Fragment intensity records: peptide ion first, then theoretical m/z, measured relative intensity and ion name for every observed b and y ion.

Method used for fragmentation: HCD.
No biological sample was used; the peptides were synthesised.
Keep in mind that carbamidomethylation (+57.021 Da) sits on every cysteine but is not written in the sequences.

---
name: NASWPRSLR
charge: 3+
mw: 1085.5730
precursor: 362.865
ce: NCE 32
masses: [314.6981,407.7378,451.2538,486.7723,175.1190,375.2350,266.1717,186.0873,288.2030,628.3889]
heights: [999,410,360,180,170,80,70,30,30,30]
annotation: ["y5^2+","y6^2+","y7^2+","y8^2+","y1","y3","y4^2+","b2","y2","y5"]

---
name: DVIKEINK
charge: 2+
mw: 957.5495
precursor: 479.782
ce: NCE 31
masses: [744.4614,631.3774,215.1026,503.2824,372.7343,585.3243,261.1557,147.1128,374.2398,698.4083,422.2686]
heights: [999,989,609,599,549,330,280,230,170,160,130]
annotation: ["y6","y5","b2","y4","y6^2+","b5","y2","y1","y3","b6","y7^2+"]

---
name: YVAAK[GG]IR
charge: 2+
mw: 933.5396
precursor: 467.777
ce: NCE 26
masses: [672.4152,263.1390,601.3780,175.1190,288.2030,771.4835,530.3409,336.7112,334.1761,386.2454,760.4352]
heights: [999,200,150,120,80,80,70,60,40,20,20]
annotation: ["y5","b2","y4","y1","y2","y6","y3","y5^2+","b3","y6^2+","b6"]

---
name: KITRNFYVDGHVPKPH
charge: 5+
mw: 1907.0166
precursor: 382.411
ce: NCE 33
masses: [253.1295,156.0768,478.2773,380.7269,443.7301,307.1927,381.2245,577.3456,357.7059,386.2166,462.2585,493.2643,257.8135,613.3780,760.4464,239.6423,250.1712,499.3351]
heights: [999,909,310,220,180,170,120,90,80,80,60,50,40,30,30,20,10,10]
annotation: ["y2","y1","y4","b6^2+","y8^2+","b5^2+","y3","y5","y6^2+","y7^2+","b7^2+","y9^2+","y7^3+","b5","b6","y4^2+","b4^2+","b4"]

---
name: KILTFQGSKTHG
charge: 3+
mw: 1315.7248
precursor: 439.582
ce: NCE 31
masses: [586.2944,538.2802,213.0982,481.7382,431.2143,861.4213,603.3865,529.2729,594.8222,962.4690,456.3181,714.3529,314.1459,293.6508,357.6801,442.2408,242.1863,355.2704,265.1401]
heights: [999,582,458,402,388,291,277,263,222,222,208,208,194,125,125,125,55,55,42]
annotation: ["y6","y10^2+","y2","y9^2+","y8^2+","y8","b5","y5","y11^2+","y9","b4","y7","y3","y6^2+","y7^2+","y4","b2","b3","y5^2+"]

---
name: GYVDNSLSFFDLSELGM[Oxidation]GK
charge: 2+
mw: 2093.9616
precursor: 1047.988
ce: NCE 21
masses: [1346.6296,1259.5977,1112.5293,937.9457,965.4608,408.1911,1459.7137,737.3498,850.4339,521.2752,888.4114,1546.7457,650.3178,636.2624,1687.7850,1775.8157,221.0921,749.3464,983.4469,1245.5422,320.1605,1358.6263,204.1343,836.3785,830.8980,1130.5153,351.1697,435.1874,1445.6583]
heights: [999,694,673,547,400,379,337,326,252,221,221,221,147,137,137,126,116,116,116,116,105,105,95,95,84,84,74,74,74]
annotation: ["y12","y11","y10","y17^2+","y9","y4","y13","y7","y8","y5","y16^2+","y14","y6","b6","b15","y16","b2","b7","b9","b11","b3","b12","y2","b8","y15^2+","b10","y3","b4","b13"]

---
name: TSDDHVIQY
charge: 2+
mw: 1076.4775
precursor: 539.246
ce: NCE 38
masses: [556.1998,655.2682,182.0812,768.3522,189.0870,278.6035,310.1397,328.1377,419.1409,896.4108]
heights: [999,859,599,200,140,50,50,50,40,20]
annotation: ["b5","b6","y1","b7","b2","b5^2+","y2","b6^2+","b4","b8"]

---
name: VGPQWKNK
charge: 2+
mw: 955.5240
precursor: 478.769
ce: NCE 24
masses: [400.7243,429.2350,800.4413,575.3300,857.4628,261.1557,147.1128,157.0972,389.2507,703.3886,810.4257,382.2085,568.2878,696.3828]
heights: [999,839,130,110,110,100,70,70,50,50,50,40,40,30]
annotation: ["y6^2+","y7^2+","y6","y4","y7","y2","y1","b2","y3","y5","b7","b4","b5","b6"]

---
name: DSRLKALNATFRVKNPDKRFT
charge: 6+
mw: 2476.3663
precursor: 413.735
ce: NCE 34
masses: [382.2085,469.9334,551.3300,503.6159,359.1674,392.7374,763.4097,336.1954,666.3569,120.0655,423.2350,600.3464,276.1686,472.2514,527.2950,255.1414,439.2299,449.7589,671.3835,420.9106,565.3093,333.6821,458.5931,704.3964,300.6768,534.3143,754.9202,203.0663,267.1339,877.4526,300.1750,491.6159,503.2774,630.8622,669.3813,784.4676,790.4388,180.0873,552.8116,687.3860,847.4603]
heights: [999,649,539,370,280,260,240,200,190,150,150,150,140,140,130,90,90,90,90,70,70,60,60,60,50,40,40,30,30,30,20,20,20,20,20,20,20,10,10,10,10]
annotation: ["y6^2+","y11^3+","y4","y12^3+","b3","b7^2+","y6","b6^2+","y5","y1","y3","b5","y4^2+","b4","y13^3+","y6^3+","y7^2+","b8^2+","b6","y10^3+","y14^3+","y5^2+","b12^3+","y11^2+","b5^2+","b14^3+","y12^2+","b2","y2","y7","b8^3+","b13^3+","y8^2+","y10^2+","y17^3+","b7","y13^2+","b3^2+","y9^2+","b12^2+","y14^2+"]

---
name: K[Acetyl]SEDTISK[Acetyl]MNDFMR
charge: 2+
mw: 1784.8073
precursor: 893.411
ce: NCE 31
masses: [1070.4757,1183.5598,813.3382,258.1448,1399.6344,983.4437,1284.6075,453.2278,502.2144,175.1190,682.2977,603.2620,1528.6770,1615.7091,568.2548,387.1874]
heights: [999,390,330,270,250,240,220,200,170,150,90,80,80,80,60,50]
annotation: ["y8","y9","y6","b2","y11","y7","y10","y3","b4","y1","y5","b5","y12","y13","y4","b3"]